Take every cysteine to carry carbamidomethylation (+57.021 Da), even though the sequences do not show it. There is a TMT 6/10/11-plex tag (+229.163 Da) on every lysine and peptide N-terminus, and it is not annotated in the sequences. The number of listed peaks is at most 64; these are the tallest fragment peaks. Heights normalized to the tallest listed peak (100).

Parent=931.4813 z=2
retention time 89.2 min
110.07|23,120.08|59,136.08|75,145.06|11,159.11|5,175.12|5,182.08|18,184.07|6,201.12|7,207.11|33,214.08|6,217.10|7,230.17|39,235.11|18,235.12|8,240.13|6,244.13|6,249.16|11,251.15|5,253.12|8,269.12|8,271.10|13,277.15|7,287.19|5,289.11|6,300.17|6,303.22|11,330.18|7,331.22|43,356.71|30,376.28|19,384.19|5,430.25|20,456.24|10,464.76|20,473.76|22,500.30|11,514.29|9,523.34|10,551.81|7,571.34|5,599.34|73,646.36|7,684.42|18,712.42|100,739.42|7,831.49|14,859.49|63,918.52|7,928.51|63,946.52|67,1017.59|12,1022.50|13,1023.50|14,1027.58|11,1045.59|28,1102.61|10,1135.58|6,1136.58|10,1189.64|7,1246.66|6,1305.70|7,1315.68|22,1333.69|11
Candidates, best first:
1) TPGNLFSVGSGSLYAY [99%]
Calculated monoisotopic mass: 1860.9461 Da | Precursor error: +1.1 ppm | Explained intensity: 71% | Protein: Proteasome subunit beta (Prosbeta5, Q9NHX7) | Protein positions: 194-209 | Taxon: Drosophila melanogaster | Observed mass: 1860.948 Da | Termini: one end was not made by the enzyme | Order not fixed by the main ion series: P2-N4, L13-Y14
Assignments: 712.42 [b5], 136.08 [imm(Y)], 599.34 [b4], 946.52 [b7], 859.49 [b6], 928.51 [b7-H2O], 120.08 [imm(F)], 331.22 [b1], 230.17 [tag ion], 1045.59 [b8], 1315.68 [b12-H2O], 235.11 [y2-H2O], 684.42 [a5], 182.08 [y1], 831.49 [a6], 1017.59 [a8], 249.16 [int LY-CO], 1333.69 [b12], 145.06 [int GS], 303.22 [a1], 1027.58 [b8-H2O], 1102.61 [b9], 253.12 [y2], 269.12 [int PGN], 1305.70 [a12], 277.15 [int LY], 201.12 [int SL], 1189.64 [b10], 918.52 [a7], 1246.66 [b11], 244.13 [int SVG], 289.11 [int GSGS], 571.34 [a4]

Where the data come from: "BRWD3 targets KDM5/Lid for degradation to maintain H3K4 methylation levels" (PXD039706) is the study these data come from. The specimen is from Drosophila melanogaster. Sample details: material: embryos; time: 18-24 h after egg laying; extract: anti-HA immunoprecipitation; mixed conditions: BRWD3-HA IP and Oregon-R control IP, 3 replicates each. Peptides were produced with trypsin as the protease. MS2 spectra: HCD, acquired on Orbitrap Fusion.